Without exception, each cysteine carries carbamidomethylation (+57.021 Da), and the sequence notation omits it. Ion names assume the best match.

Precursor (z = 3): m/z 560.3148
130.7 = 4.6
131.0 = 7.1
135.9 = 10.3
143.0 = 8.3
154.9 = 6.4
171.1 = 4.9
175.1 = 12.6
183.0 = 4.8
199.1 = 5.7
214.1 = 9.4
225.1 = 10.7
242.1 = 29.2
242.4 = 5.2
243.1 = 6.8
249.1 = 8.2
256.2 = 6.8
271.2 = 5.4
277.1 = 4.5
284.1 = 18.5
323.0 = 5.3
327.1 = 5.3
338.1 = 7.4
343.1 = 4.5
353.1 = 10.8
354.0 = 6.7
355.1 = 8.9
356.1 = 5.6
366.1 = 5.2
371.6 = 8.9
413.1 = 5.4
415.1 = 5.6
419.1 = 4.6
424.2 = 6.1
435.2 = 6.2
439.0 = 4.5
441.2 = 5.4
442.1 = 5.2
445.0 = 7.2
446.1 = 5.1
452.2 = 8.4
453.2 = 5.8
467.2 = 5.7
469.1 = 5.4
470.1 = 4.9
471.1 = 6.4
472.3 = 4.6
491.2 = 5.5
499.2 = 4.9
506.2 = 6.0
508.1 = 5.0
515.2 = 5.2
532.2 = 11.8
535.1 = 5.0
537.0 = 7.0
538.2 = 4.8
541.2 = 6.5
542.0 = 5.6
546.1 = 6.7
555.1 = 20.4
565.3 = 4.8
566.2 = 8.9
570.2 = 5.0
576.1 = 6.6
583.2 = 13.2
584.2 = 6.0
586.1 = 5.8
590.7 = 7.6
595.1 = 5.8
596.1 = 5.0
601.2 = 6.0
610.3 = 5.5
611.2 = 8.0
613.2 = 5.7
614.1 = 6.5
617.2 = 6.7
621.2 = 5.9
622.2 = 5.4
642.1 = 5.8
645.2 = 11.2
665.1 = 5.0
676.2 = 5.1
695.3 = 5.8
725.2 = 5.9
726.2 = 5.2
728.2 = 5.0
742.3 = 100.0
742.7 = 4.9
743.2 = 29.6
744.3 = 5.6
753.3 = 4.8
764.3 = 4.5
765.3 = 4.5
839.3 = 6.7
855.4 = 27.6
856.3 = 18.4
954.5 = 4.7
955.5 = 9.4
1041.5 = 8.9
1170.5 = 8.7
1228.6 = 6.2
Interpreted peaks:
- y1, 175.1
- y4, 532.2
- y5, 645.2
- y6, 742.3
- y6^2, 371.6
- y7, 855.4
- y8, 954.5
- y9, 1041.5
- y10, 1170.5
- b2, 242.1
- b3, 355.1
- b4, 452.2
- y4-NH3, 515.2
- b2-NH3, 225.1
- b4-NH3, 435.2
- b5-H2O, 491.2
- a2, 214.1
- imm(Y), 135.9
- y7 M+1, 856.3
Sequences that fit: {"LQLPGESVLPIGHYR": "99%"}
Chemical formula: C77H123N21O21
Precursor error: +1.4 ppm
Organism: Trichodesmium erythraeum
Neutral mass: 1677.923 Da
Residues the ladder does not order: L1-Q2, G12-Y14

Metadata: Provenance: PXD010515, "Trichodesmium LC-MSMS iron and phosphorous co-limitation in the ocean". The biological source of the sample is Trichodesmium erythraeum IMS101. Sample details: strain: IMS101. Protease used: trypsin. Measured on Orbitrap Fusion. Fragments were measured at unit resolution, so match them within 0.5 m/z.